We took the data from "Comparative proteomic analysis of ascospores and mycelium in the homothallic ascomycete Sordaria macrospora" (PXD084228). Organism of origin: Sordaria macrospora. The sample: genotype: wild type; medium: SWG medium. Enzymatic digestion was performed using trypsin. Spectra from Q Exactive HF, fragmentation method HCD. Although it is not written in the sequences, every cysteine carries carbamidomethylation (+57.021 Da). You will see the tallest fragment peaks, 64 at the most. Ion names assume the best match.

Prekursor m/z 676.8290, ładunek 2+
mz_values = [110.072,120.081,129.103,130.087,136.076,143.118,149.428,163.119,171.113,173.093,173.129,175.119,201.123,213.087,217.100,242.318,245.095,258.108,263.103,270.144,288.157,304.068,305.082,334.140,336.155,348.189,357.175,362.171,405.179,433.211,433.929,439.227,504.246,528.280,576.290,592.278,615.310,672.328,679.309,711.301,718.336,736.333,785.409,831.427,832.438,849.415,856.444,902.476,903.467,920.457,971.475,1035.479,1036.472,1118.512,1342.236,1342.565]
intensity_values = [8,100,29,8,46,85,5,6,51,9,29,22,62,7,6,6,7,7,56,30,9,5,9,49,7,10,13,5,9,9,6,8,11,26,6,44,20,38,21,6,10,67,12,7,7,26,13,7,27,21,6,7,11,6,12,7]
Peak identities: y3 +SNK = 348.189, y5 +PM(ox) = 592.278, y6 +S = 679.309, y7 +G = 736.333, y8 +L = 849.415, y9 +A = 920.457, y10 +D = 1035.479, b2 +AV = 171.113, b4 +FD = 433.211, b5 +A = 504.246, y1-H2O = 129.103, y1-NH3 = 130.087, y5-CH4SO = 528.280, y6-CH4SO = 615.310, y10-CH4SO = 971.475, a2 = 143.118, int PM(ox)-CO = 217.100, int PM(ox) = 245.095, int FD = 263.103, int FDA = 334.140, int DALG = 357.175, int VFD = 362.171, Imm-F = 120.081
Matches: {"AVFDALGSPM(ox)SNK": "very high, 99%"}
Calculated monoisotopic mass: 1351.6442 Da | Intensity explained: 60% | Cleavages seen: 8 of 12 | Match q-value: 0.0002 | From protein: Serine hydroxymethyltransferase (SMACR_03713, A0A8S9A4H1) | Precursor neutral mass: 1351.643 Da